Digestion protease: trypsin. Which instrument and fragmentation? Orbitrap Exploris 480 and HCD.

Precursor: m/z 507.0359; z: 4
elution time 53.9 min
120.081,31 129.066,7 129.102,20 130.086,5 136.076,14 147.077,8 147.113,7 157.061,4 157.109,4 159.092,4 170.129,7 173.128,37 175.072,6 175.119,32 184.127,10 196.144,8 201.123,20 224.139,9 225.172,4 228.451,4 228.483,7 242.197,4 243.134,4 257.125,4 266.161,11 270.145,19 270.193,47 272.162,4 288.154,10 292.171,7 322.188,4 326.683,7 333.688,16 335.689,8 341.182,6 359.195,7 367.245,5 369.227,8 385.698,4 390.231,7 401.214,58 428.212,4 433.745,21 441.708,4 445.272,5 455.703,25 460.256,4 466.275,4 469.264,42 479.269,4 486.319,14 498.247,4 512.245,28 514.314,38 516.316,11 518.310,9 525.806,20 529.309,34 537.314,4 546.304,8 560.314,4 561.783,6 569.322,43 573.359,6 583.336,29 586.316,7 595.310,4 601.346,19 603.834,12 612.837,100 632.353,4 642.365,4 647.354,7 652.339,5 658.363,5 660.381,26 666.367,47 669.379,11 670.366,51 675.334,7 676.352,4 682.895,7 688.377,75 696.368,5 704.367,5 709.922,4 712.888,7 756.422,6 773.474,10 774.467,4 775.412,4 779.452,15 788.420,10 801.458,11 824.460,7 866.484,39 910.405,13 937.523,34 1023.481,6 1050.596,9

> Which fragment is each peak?
175.119 → y1 +R
401.214 → y3 +PE
529.309 → y4 +K
666.367 → y5 +H
333.688 → y5^2
779.452 → y6 +L
390.231 → y6^2
866.484 → y7 +S
433.745 → y7^2
937.523 → y8 +A
469.264 → y8^2
1050.596 → y9 +L
525.806 → y9^2
569.322 → y10^2 +S
612.837 → y11^2 +S
669.379 → y12^2 +L
270.193 → b2 +RL
367.245 → b3 +P
184.127 → b3^2
514.314 → b4 +F
601.346 → b5 +S
688.377 → b6 +S
801.458 → b7 +L
157.109 → y1-H2O
460.256 → y8-H2O^2
560.314 → y10-H2O^2
603.834 → y11-H2O^2
660.381 → y12-H2O^2
583.336 → b5-H2O
292.171 → b5-H2O^2
670.366 → b6-H2O
335.689 → b6-H2O^2
242.197 → a2
486.319 → a4
147.077 → int SS-CO
157.061 → int SS-H2O
173.128 → int SL-CO
175.072 → int SS
201.123 → int SL
266.161 → int HK
270.145 → int SSL-H2O
272.162 → int SLA
288.154 → int SSL
359.195 → int SSLA
466.275 → int SLHK
120.081 → Imm-F

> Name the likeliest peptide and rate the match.
1. RLPFSSLSSLASLHKPER: almost certain, 99%